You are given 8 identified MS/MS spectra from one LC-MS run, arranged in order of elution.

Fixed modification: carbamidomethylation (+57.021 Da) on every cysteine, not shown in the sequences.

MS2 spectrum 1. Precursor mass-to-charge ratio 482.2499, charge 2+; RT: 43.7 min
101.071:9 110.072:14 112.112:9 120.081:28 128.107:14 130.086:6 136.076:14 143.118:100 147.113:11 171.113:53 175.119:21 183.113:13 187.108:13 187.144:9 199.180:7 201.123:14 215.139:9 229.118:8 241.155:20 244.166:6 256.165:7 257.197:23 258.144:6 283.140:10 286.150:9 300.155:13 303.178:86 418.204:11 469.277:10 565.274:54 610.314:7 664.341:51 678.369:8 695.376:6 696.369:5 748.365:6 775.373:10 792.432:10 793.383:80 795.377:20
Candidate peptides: {"AVEVFDQR": "secure, 99%"}
Identified fragments: y(1) = 175.119 | y(2) = 303.178 | y(3) = 418.204 | y(4) = 565.274 | y(4)++ = 283.140 | y(5) = 664.341 | y(6) = 793.383 | b(2) = 171.113 | b(3) = 300.155 | y(2)-NH3 = 286.150 | y(6)-H2O = 775.373 | a(2) = 143.118 | internal VE-CO = 201.123 | internal VE = 229.118 | imm Q = 101.071 | imm F = 120.081

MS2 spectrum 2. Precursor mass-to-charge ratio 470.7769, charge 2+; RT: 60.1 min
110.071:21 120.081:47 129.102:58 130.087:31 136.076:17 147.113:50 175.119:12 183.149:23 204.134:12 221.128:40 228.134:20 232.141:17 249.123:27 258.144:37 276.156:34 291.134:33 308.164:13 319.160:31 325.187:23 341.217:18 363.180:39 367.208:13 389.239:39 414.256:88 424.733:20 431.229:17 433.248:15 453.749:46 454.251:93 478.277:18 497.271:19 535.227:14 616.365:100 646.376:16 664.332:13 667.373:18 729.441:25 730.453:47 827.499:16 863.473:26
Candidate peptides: {"NPLNILEK": "secure, 99%"}
Identified fragments: y(1) = 147.113 | y(2) = 276.156 | y(3) = 389.239 | y(5) = 616.365 | b(3) = 325.187 | y(1)-H2O = 129.102 | y(1)-NH3 = 130.087 | y(2)-H2O = 258.144 | internal LNI = 341.217

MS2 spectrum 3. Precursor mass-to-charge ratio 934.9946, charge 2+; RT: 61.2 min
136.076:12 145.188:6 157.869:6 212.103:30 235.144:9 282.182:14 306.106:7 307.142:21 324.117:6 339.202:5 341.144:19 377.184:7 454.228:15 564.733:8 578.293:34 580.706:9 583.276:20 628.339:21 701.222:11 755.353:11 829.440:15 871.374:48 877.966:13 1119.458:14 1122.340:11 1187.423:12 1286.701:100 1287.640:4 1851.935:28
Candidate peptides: {"NPELEPDKVAVVSLACK": "probable, 90%"}
Identified fragments: y(2) = 307.142 | y(5) = 578.293 | y(12) = 1286.701 | y(15)++ = 829.440 | y(16)++ = 877.966 | b(2) = 212.103 | b(3) = 341.144 | b(4) = 454.228 | b(3)-NH3 = 324.117

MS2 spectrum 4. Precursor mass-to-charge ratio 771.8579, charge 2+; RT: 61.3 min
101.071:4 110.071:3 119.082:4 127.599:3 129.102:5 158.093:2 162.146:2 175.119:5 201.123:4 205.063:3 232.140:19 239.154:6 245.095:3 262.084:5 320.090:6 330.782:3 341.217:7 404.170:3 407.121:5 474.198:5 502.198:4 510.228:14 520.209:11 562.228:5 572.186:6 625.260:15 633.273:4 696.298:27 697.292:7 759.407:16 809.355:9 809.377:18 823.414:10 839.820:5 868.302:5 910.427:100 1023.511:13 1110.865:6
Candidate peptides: {"LSGM[Oxidation]DITLADYDGR": "secure, 99%"}
Identified fragments: y(1) = 175.119 | y(2) = 232.140 | y(4) = 510.228 | y(5) = 625.260 | y(6) = 696.298 | y(7) = 809.377 | y(8) = 910.427 | y(9) = 1023.511 | b(2) = 201.123 | b(5) = 520.209 | y(1)-NH3 = 158.093 | b(5)-H2O = 502.198 | internal GM[Oxidation] = 205.063 | internal GM[Oxidation]D = 320.090 | internal SGM[Oxidation]D = 407.121

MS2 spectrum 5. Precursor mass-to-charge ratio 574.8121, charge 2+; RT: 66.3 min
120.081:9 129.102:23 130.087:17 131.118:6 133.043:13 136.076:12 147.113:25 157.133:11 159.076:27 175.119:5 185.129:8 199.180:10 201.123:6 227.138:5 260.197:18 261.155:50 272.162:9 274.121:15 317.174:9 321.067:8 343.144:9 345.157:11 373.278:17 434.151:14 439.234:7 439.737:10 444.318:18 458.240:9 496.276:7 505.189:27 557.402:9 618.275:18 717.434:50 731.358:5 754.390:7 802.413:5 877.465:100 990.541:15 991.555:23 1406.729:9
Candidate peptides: {"SAICCLALLK": "secure, 99%"}
Identified fragments: y(1) = 147.113 | y(2) = 260.197 | y(3) = 373.278 | y(4) = 444.318 | y(5) = 557.402 | y(6) = 717.434 | y(7) = 877.465 | y(7)++ = 439.234 | y(8) = 990.541 | b(2) = 159.076 | b(3) = 272.162 | y(1)-H2O = 129.102 | y(1)-NH3 = 130.087 | internal AI-CO = 157.133 | internal AI = 185.129 | internal IC = 274.121 | internal CC = 321.067 | internal AIC = 345.157 | internal ICC = 434.151 | internal CLAL = 458.240 | internal AICC = 505.189 | imm C(cam) = 133.043

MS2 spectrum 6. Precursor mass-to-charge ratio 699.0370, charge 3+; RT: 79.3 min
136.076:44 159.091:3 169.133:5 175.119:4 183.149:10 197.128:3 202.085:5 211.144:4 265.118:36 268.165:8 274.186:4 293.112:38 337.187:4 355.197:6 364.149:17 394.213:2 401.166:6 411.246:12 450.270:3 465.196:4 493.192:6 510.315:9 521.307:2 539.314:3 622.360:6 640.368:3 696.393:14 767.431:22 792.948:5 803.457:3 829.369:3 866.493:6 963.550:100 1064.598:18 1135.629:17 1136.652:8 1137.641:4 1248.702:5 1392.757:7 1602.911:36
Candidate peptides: {"YEAEPLGSLATPVAWVHVR": "secure, 99%"}
Identified fragments: y(1) = 175.119 | y(2) = 274.186 | y(3) = 411.246 | y(4) = 510.315 | y(5) = 696.393 | y(6) = 767.431 | y(7) = 866.493 | y(8) = 963.550 | y(9) = 1064.598 | y(10) = 1135.629 | y(13) = 1392.757 | y(15) = 1602.911 | b(2) = 293.112 | b(3) = 364.149 | b(4) = 493.192 | y(3)-NH3 = 394.213 | y(15)-H2O++ = 792.948 | b(8)-H2O = 829.369 | a(2) = 265.118 | a(4) = 465.196 | internal PV-CO = 169.133 | internal PL-CO = 183.149 | internal PV = 197.128 | internal PL = 211.144 | internal PLG = 268.165 | internal PLGS = 355.197 | internal PLGSLA = 539.314 | imm Y = 136.076 | imm W = 159.091

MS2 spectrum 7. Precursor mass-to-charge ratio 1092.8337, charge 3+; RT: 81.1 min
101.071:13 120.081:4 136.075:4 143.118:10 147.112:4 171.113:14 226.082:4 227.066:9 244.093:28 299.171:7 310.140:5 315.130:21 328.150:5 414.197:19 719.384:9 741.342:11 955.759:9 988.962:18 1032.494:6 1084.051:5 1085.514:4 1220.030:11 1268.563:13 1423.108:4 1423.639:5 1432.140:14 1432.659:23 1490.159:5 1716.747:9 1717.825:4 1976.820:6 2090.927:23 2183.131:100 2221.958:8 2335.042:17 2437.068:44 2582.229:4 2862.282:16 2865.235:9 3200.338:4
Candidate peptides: {"VAQDPTEVTNMNPYSFYDELQDKSELDK": "probable, 90%"}
Identified fragments: y(1) = 147.112 | y(6) = 719.384 | y(16)++ = 988.962 | y(17) = 2090.927 | y(18) = 2221.958 | y(20) = 2437.068 | y(21)++ = 1268.563 | y(24)++ = 1432.140 | b(2) = 171.113 | b(3) = 299.171 | b(4) = 414.197 | b(7) = 741.342 | y(24)-NH3++ = 1423.639 | a(2) = 143.118 | internal PTE-H2O = 310.140 | internal AQD = 315.130 | internal PTE = 328.150 | imm Q = 101.071 | imm F = 120.081 | imm Y = 136.075

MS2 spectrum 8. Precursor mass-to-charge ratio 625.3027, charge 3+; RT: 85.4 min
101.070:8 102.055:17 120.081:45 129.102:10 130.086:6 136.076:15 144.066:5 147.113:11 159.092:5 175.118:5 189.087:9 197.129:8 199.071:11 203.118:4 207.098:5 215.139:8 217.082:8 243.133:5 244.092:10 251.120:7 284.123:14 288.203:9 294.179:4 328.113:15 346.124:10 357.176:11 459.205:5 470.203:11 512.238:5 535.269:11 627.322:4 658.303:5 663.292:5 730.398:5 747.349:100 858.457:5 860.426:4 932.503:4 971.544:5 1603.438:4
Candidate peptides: {"DTELAQINELPDAWMK": "secure, 99%"}
Identified fragments: y(1) = 147.113 | y(4) = 535.269 | y(6) = 747.349 | y(7) = 860.426 | b(2) = 217.082 | b(3) = 346.124 | b(4) = 459.205 | b(6) = 658.303 | y(1)-H2O = 129.102 | y(1)-NH3 = 130.086 | b(2)-H2O = 199.071 | b(3)-H2O = 328.113 | b(5)-H2O = 512.238 | a(2) = 189.087 | internal EL-CO = 215.139 | internal EL = 243.133 | internal NE = 244.092 | internal PDA = 284.123 | internal INE = 357.176 | internal PDAW = 470.203 | imm Q = 101.070 | imm E = 102.055 | imm W = 159.092

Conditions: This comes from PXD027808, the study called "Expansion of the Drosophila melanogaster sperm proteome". organism=Drosophila melanogaster. Sample conditions: strain: w1118; material: sperm from seminal vesicles; time: 7 days old; medium: cornmeal medium. Proteins were digested with trypsin. Note that the instrument was Q Exactive.